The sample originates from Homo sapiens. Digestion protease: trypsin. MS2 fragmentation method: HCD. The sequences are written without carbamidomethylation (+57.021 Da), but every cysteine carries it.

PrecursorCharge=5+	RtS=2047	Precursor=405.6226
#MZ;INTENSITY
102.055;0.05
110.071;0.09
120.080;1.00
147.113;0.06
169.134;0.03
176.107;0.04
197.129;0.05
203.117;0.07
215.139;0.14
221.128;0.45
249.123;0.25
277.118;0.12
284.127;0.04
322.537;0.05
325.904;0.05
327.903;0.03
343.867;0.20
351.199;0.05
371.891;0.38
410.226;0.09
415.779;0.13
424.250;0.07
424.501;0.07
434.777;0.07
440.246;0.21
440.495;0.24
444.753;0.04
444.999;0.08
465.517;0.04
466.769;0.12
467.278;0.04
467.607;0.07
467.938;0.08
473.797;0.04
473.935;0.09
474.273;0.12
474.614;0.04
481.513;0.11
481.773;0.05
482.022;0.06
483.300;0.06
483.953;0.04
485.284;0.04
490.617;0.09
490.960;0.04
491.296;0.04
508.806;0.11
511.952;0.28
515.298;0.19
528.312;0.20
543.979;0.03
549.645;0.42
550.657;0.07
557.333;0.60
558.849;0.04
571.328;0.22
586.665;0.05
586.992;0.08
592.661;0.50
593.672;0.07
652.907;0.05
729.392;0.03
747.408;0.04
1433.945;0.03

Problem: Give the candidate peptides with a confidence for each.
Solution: TFEINPRHPLIRDM(+15.99)LR (prob. 0.99)

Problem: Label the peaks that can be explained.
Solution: imm E 102.055 | imm H 110.071 | imm F 120.080 | a2 221.128 | b2 249.123 | FE internal 277.118 | y8 3+ 343.867 | y6 2+ 410.226 | b11 3+ 440.246 | y7 2+ 466.769 | y11 3+ 473.935 | y11 3+ 13C 474.273 | y8-CH4SO 2+ 483.300 | y12 3+ 511.952 | y8 2+ 515.298 | y13 3+ 549.645 | y14 3+ 592.661